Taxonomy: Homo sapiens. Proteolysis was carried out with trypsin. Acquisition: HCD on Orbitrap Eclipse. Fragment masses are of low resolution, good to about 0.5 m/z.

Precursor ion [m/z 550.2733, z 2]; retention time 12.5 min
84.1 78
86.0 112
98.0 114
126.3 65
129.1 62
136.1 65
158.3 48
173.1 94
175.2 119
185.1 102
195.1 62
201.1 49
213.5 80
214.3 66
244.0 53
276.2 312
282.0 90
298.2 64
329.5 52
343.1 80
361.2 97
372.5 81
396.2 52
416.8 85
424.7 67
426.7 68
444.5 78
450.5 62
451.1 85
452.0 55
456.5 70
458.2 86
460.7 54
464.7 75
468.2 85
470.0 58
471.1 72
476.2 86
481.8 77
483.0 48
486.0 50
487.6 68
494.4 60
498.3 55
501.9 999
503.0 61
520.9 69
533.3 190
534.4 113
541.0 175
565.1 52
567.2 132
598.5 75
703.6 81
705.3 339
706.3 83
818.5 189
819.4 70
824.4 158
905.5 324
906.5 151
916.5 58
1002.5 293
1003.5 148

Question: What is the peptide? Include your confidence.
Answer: PPSLGDQETR (very strong)

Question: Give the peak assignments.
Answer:
ion	m/z
imm L/I	86.0
y1	175.2
b2	195.1
y2	276.2
b3	282.0
y9++	501.9
y4	533.3
b6	567.2
y6	705.3
y6 iso1	706.3
y7	818.5
y7 iso1	819.4
b8	824.4
y8	905.5
y8 iso1	906.5
y9	1002.5
y9 iso1	1003.5

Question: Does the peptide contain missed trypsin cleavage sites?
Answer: None present.

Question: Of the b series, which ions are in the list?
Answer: b2, b3, b6 and b8.

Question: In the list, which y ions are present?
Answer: y1, y2, y4, y6, y7, y8 and y9.

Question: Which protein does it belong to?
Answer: Sperm-associated antigen 7 (SPAG7, O75391), residues 15 to 24.